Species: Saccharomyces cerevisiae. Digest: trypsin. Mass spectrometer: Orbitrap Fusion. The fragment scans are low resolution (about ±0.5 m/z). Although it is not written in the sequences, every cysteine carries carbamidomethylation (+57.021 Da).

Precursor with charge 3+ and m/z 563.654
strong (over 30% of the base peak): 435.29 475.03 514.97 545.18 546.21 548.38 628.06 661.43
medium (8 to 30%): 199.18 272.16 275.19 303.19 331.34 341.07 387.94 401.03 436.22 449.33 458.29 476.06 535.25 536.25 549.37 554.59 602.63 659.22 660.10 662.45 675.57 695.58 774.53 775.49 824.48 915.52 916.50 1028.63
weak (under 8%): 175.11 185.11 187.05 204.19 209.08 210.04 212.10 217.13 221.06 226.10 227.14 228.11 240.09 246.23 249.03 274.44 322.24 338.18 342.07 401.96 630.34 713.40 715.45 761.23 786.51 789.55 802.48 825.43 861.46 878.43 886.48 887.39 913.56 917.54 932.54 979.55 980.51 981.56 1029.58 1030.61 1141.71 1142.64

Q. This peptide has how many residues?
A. A total of 14 residues.

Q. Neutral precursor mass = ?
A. Computed: 1687.940 Da. Method: (m/z − 1.00728) × 3.

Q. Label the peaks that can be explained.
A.
y2	272.16
y3	435.29
y4	548.38
y5	661.43
y5²⁺	331.34
y6	774.53
y6²⁺	387.94
y9²⁺	545.18
y12²⁺	761.23
b6	715.45
b7	802.48
b8	915.52
b8²⁺	458.29
b9	1028.63
b9²⁺	514.97
b10	1141.71
b11²⁺	628.06
b8-H2O²⁺	449.33
y3 iso1	436.22
y4 iso1	549.37
y5 iso1	662.45
y6 iso1	775.49
b8 iso1	916.50
b9 iso1	1029.58
b10 iso1	1142.64

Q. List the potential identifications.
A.
  APFRQDSILIIYPR, probability 0.99

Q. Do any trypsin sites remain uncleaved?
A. 1, C-terminal to R4.

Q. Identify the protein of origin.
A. Actin-like protein ARP9 (ARP9, Q05123), residues 2 to 15.

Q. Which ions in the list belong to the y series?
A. y2, y3, y4, y5, y6, y9 and y12.

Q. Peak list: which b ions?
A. b6, b7, b8, b9, b10 and b11.